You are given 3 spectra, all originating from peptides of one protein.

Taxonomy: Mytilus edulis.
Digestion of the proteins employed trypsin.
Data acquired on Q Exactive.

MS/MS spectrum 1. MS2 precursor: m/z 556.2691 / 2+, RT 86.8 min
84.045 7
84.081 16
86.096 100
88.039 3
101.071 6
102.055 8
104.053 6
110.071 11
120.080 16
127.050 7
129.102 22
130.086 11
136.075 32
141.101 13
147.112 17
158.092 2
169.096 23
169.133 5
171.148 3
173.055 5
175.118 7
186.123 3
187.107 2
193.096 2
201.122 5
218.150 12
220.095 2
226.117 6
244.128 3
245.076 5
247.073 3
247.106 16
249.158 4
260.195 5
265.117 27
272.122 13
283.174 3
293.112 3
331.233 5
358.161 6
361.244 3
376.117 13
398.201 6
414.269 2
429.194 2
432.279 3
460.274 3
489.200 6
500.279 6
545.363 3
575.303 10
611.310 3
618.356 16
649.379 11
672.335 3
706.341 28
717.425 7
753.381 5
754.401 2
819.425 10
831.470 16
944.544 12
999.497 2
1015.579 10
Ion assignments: 147.11 is y1, 218.15 is y2, 331.23 is y3, 460.27 is y4, 575.30 is y5, 706.34 is y6, 819.43 is y7, 293.11 is b2, 129.10 is y1-18, 130.09 is y1-17, 201.12 is y2-17, 102.06 is a1, 265.12 is a2, 245.08 is internal-DE, 247.07 is internal-MD, 358.16 is internal-DEI, 376.12 is internal-MDE, 429.19 is internal-DEIA, 489.20 is internal-IMDE, 84.05 is E-18 immonium, 84.08 is K-17 immonium, 86.10 is L/I immonium, 88.04 is D immonium, 104.05 is M immonium, 136.08 is Y immonium
Best candidate: EYIMDEIAK, probability 0.99

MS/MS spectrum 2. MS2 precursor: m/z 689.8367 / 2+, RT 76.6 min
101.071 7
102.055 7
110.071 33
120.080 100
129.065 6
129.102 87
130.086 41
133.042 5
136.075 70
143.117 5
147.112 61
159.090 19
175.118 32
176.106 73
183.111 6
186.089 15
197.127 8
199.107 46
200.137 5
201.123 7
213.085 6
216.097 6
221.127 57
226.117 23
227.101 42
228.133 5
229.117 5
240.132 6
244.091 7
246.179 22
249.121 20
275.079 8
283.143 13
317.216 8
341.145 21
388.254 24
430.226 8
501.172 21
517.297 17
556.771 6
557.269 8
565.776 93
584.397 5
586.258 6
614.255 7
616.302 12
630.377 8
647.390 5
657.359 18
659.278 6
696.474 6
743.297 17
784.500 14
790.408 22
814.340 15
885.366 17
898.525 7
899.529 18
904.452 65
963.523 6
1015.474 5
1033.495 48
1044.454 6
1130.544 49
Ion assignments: 147.11 is y1, 246.18 is y2, 317.22 is y3, 388.25 is y4, 517.30 is y5, 630.38 is y6, 790.41 is y7, 904.45 is y8, 1033.50 is y9, 1130.54 is y10, 565.78 is y10(2+), 616.30 is y11(2+), 249.12 is b2, 129.10 is y1-18, 130.09 is y1-17, 1015.47 is y9-18, 556.77 is y10-18(2+), 557.27 is y10-17(2+), 221.13 is a2, 199.11 is internal-TP, 216.10 is internal-EN-28, 227.10 is internal-PE, 244.09 is internal-EN, 275.08 is internal-NC(+57.02), 341.15 is internal-PEN, 501.17 is internal-PENC(+57.02), 614.26 is internal-PENC(+57.02)I, 743.30 is internal-PENC(+57.02)IE, 102.06 is E immonium, 120.08 is F immonium, 133.04 is C(cam) immonium
Best candidate: FTPENC(+57.02)IEAAVK, probability 0.99

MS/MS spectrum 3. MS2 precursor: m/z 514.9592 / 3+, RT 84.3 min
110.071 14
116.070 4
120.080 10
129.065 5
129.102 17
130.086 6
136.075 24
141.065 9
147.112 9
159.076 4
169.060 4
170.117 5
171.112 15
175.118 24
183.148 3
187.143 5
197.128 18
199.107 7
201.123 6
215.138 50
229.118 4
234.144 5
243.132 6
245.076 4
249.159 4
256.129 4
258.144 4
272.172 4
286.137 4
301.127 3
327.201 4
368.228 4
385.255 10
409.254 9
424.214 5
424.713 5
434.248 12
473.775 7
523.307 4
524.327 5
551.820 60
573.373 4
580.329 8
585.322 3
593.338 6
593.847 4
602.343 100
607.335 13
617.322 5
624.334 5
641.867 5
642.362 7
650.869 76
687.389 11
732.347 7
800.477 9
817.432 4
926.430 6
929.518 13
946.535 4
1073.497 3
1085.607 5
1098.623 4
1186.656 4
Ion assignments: 175.12 is y1, 385.26 is y3, 409.25 is y6(2+), 946.54 is y7, 473.78 is y7(2+), 523.31 is y8(2+), 551.82 is y9(2+), 602.34 is y10(2+), 650.87 is y11(2+), 434.25 is y11(3+), 243.13 is b2, 368.23 is y3-17, 524.33 is y4-17, 687.39 is y5-17, 800.48 is y6-17, 929.52 is y7-17, 1085.61 is y9-17, 1186.66 is y10-17, 593.34 is y10-18(2+), 641.87 is y11-18(2+), 642.36 is y11-17(2+), 215.14 is a2, 141.07 is internal-TG-18, 159.08 is internal-TG, 171.11 is internal-PT-28, 199.11 is internal-PT, 201.12 is internal-VE-28, 229.12 is internal-VE, 256.13 is internal-PTG, 258.14 is internal-TGV, 286.14 is internal-GVE, 136.08 is Y immonium
Best candidate: ELPTGVELYRPIR, probability 0.99

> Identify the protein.
Constitutive coactivator of PPAR-gamma-like protein 1,Constitutive coactivator of PPAR-gamma-like protein 2 (MEDL_65602, A0A8S3VKE3).

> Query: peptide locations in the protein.
EYIMDEIAK (215-223), FTPENCIEAAVK (270-281), ELPTGVELYRPIR (501-513).

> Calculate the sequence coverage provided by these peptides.
3% coverage, from 34 of 1119 residues.